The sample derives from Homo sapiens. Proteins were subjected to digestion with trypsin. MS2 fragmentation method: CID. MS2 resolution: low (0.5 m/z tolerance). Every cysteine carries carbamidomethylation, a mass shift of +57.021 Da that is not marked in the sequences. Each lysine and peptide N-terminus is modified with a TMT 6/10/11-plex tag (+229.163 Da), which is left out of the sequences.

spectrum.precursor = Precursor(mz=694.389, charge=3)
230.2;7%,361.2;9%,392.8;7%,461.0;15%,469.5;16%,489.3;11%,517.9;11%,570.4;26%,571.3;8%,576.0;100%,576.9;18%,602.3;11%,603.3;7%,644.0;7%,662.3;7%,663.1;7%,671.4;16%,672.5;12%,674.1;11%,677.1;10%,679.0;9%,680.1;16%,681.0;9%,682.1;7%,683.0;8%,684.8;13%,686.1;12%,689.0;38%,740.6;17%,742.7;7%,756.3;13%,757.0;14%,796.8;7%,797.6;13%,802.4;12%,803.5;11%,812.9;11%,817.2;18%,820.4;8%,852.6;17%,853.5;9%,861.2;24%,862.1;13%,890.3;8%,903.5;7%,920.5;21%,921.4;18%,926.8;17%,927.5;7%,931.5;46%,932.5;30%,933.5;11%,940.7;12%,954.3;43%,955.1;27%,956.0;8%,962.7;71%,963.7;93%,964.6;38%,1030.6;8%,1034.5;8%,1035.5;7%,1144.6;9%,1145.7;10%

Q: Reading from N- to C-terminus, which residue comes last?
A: Arginine, symbol R.

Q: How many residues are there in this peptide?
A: The peptide is 16 residues long.

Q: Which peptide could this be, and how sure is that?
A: MQLSIEVNPNRPLGQR
Chance of being right: 99%

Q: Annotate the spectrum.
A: [(361.2, "b1+"), (469.5, "y8++"), (489.3, "b2+"), (570.4, "y5+"), (571.3, "y5+ iso1"), (576.0, "y10++"), (602.3, "b3+"), (671.4, "b4-H2O+"), (740.6, "y13++"), (756.3, "b11++"), (796.8, "y14++"), (802.4, "b5+"), (861.2, "y15++"), (890.3, "b14++"), (903.5, "a6+"), (931.5, "b6+"), (932.5, "b6+ iso1"), (954.3, "b15++"), (1030.6, "b7+"), (1144.6, "b8+")]

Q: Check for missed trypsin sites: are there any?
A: It has none.

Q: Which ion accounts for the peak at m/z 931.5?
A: mz=931.5; ion=b6+; description=the first 6 residues (MQLSIE), charge 1+

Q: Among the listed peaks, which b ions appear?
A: b1, b2, b3, b5, b6, b7, b8, b11, b14 and b15.

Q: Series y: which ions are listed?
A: y5, y8, y10, y13, y14 and y15.